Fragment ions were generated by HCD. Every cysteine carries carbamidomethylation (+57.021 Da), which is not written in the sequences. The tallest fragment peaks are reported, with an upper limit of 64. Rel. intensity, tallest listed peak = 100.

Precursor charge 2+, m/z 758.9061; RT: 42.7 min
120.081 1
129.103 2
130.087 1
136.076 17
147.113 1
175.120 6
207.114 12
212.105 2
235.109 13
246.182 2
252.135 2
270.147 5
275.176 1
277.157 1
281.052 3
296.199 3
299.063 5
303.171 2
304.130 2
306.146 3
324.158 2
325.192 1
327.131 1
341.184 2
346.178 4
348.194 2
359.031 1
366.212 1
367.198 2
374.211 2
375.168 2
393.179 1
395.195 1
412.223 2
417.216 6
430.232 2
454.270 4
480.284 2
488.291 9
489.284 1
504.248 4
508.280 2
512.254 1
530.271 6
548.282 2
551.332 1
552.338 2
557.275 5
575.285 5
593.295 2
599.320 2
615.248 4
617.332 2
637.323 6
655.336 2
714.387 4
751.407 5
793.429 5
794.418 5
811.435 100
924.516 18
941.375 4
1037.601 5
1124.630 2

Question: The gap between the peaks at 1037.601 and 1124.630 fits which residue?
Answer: The gap amounts to 87.029; the matching residue is serine (S) at residue mass 87.032.

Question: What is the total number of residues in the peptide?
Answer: Residues: 14.

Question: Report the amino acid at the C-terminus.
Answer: Arginine, symbol R.

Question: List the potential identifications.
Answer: YAASSLIPPEAIER
Assignment confidence: 99%

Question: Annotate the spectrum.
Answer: 175.120 = y1 | 488.291 = y4 | 617.332 = y5 | 714.387 = y6 | 811.435 = y7 | 924.516 = y8 | 1037.601 = y9 | 1124.630 = y10 | 235.109 = b2 | 306.146 = b3 | 393.179 = b4 | 593.295 = b6 | 599.320 = y5-H2O | 793.429 = y7-H2O | 794.418 = y7-NH3 | 375.168 = b4-H2O | 575.285 = b6-H2O | 207.114 = a2 | 324.158 = int PPE | 395.195 = int PPEA | 508.280 = int PPEAI | 637.323 = int PPEAIE | 136.076 = immonium Y

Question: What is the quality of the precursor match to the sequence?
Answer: With a calculated m/z of 758.9039, the error comes to +2.9 ppm.

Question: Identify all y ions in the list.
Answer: y1, y4, y5, y6, y7, y8, y9 and y10.